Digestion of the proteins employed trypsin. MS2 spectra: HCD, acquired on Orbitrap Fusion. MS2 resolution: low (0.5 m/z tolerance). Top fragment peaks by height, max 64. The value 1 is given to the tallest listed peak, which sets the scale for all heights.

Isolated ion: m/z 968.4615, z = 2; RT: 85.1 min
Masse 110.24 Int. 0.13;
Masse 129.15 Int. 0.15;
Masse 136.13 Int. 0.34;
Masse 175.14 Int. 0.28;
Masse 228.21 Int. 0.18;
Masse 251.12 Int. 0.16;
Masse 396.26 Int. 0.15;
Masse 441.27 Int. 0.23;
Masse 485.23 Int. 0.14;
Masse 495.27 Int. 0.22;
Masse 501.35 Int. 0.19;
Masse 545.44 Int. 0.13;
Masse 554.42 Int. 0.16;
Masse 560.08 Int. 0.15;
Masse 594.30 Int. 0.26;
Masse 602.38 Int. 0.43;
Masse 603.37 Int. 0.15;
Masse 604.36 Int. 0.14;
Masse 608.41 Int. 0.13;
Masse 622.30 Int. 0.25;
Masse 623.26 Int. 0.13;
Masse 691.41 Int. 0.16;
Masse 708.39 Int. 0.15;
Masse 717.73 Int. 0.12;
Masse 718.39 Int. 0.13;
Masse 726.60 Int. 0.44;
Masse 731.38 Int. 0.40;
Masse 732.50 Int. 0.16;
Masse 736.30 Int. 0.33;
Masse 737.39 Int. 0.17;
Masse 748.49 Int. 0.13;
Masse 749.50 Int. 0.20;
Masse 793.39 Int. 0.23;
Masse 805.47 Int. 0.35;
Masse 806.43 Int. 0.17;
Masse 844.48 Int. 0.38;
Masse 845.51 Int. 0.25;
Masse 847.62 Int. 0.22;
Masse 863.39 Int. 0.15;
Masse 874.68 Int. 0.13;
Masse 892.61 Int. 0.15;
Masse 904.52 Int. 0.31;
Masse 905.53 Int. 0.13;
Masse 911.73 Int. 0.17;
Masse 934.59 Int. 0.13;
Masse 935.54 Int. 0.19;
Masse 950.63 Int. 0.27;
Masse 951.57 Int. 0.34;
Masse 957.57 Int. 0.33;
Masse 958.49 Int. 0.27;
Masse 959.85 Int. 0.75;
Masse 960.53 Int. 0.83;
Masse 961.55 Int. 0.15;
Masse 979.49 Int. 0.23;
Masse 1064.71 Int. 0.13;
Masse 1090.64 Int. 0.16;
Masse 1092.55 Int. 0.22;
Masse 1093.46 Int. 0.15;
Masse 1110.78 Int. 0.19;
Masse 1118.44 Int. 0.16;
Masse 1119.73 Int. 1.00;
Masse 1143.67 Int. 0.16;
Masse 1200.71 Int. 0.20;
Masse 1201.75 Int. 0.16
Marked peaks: 175.14 (y1 +R), 545.44 (y4 +QIE), 602.38 (y5 +G), 731.38 (y6 +E), 844.48 (y7 +L), 957.57 (y8 +L), 1143.67 (y9 +W), 1200.71 (y10 +G), 726.60 (y12²⁺ +HN), 847.62 (y14²⁺ +NQ), 485.23 (b4), 622.30 (b5 +H), 736.30 (b6 +N), 793.39 (b7 +G), 979.49 (b8 +W), 1092.55 (b9 +L), 718.39 (b6-H2O), 594.30 (a5), 708.39 (a6), 959.85 (precursor-H2O²⁺), 110.24 (imm H), 603.37 (y5+i), 623.26 (b5+i), 732.50 (y6+i), 737.39 (b6+i), 845.51 (y7+i), 1093.46 (b9+i), 1201.75 (y10+i)
Proposed peptide: [Gln->pyro-Glu]-QMNQHNGWLLEGQIER
Est. probability: 99%
Calculated mass: 1934.9057 Da; Share of listed intensity explained: 46%; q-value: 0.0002; Neutral mass: 1934.908 Da; Residues whose order the peaks leave open: Q1-M2, N3-Q4, Q13-E15